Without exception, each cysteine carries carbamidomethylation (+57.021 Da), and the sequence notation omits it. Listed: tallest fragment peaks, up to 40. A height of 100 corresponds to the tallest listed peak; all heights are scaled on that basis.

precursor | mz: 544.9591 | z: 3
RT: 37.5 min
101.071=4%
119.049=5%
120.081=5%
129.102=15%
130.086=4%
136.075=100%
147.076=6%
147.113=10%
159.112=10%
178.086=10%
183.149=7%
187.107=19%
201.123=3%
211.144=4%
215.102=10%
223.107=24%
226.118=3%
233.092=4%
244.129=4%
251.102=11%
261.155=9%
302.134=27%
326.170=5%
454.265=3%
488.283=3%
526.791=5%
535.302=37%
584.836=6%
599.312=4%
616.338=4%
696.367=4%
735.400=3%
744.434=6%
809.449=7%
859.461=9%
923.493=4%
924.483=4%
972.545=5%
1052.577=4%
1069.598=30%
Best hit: YSVDVPLDKQNINK
Estimated probability: 99%
Formula: C72H117N19O24; Calculated monoisotopic mass: 1631.8519 Da; Matched intensity: 89%; Residues whose order the peaks leave open: V3-D4, N11-I12
Annotation: imm. Q 101.071, y1-H2O+ 129.102, y1-NH3+ 130.086, imm. Y 136.075, y1+ 147.113, int(SV-CO) 159.112, int(PL-CO) 183.149, int(SV) 187.107, int(PL) 211.144, int(VD) 215.102, a2+ 223.107, b2-H2O+ 233.092, y2-NH3+ 244.129, b2+ 251.102, y2+ 261.155, int(SVD) 302.134, int(PLD) 326.170, int(PLDK) 454.265, y4+ 488.283, y9-NH3++ 526.791, y9++ 535.302, y10++ 584.836, y5-NH3+ 599.312, y5+ 616.338, int(PLDKQN) 696.367, y13++ 735.400, y6+ 744.434, y7+ 859.461, y8+ 972.545, y9-NH3+ 1052.577, y9+ 1069.598

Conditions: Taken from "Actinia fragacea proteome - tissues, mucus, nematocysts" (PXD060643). In terms of species, the sample is from Actinia fragacea. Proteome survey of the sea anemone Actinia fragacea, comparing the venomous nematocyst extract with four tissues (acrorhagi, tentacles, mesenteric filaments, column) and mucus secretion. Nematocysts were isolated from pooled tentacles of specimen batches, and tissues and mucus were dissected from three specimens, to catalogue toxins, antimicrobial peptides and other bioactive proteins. Recorded for this sample: material: nematocysts; extract: SDT buffer protein extract, trypsin digest. The proteins had been digested by trypsin. Measured on Q Exactive HF.